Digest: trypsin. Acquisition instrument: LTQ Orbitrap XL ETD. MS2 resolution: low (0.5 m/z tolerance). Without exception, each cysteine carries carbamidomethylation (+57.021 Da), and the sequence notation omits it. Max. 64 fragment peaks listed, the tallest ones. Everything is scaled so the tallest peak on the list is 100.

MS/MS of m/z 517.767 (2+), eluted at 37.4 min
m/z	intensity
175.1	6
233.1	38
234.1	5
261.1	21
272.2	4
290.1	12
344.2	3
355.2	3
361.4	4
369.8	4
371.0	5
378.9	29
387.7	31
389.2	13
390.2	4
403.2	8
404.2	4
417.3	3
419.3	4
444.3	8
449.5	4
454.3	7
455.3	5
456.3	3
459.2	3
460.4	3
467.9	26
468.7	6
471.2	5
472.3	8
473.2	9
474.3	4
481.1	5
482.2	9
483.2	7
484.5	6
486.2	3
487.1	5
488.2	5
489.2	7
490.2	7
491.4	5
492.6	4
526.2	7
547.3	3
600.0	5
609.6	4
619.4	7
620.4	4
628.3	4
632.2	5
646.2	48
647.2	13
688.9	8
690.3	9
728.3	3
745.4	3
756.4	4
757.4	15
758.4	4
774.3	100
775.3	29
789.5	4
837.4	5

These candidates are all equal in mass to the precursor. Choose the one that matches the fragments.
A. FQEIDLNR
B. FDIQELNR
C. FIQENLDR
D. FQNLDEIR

The answer is FIQENLDR, option C. Match counts for b and y ions: 2 for A, 2 for B, 11 for C and 4 for D.

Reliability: confident, 99%
Peak labels: 175.1: y1, 233.1: a2, 261.1: b2, 272.2: y2-H2O, 290.1: y2, 378.9: y6-H2O^2, 387.7: y6^2, 389.2: b3, 390.2: b3 isotope, 403.2: y3, 444.3: y7^2, 490.2: a4, 628.3: y5-H2O, 632.2: b5, 646.2: y5, 647.2: y5 isotope, 728.3: b6-NH3, 745.4: b6, 757.4: y6-NH3, 758.4: y6-NH3 isotope, 774.3: y6, 775.3: y6 isotope